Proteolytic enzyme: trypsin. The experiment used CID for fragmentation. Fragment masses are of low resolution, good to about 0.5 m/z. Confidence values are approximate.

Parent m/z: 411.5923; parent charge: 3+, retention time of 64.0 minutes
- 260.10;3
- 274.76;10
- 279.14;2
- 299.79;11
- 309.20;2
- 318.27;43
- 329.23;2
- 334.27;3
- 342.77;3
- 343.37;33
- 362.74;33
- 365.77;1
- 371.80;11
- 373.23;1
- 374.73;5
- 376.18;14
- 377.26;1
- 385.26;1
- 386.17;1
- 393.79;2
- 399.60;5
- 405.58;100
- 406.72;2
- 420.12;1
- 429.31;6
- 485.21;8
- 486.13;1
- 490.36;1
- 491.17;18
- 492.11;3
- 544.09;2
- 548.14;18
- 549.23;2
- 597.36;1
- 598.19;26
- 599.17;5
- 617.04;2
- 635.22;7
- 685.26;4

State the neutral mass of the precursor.
Taking the proton mass 1.00728 off the m/z and then multiplying by 3 gives 1231.755 Da.

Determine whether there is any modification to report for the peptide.
Yes. To report: a TMT 6/10/11-plex tag on the N-terminus and a TMT 6/10/11-plex tag on K8.

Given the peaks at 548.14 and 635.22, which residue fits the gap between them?
Gap: 87.08 | Match: serine (S) | Residue mass: 87.03

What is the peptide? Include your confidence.
  [TMT6plex]-AAILSGDK[TMT6plex] (high)

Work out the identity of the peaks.
p-18^3	405.58
y4^2	318.27
b6-18^2	362.74
b5^2	343.37
b4	598.19
y2	491.17
y3	548.14
y1	376.18
b6^2	371.80
b4^2	299.79
y3^2	274.76
b3	485.21
y4	635.22
b7^2	429.31
b4+i	599.17
y5^2	374.73
b5	685.26
y2+i	492.11
y3+i	549.23
y1+i	377.26
b3+i	486.13

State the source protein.
Heat shock cognate 71 kDa protein (Hspa8, P63017), residues 377 to 384.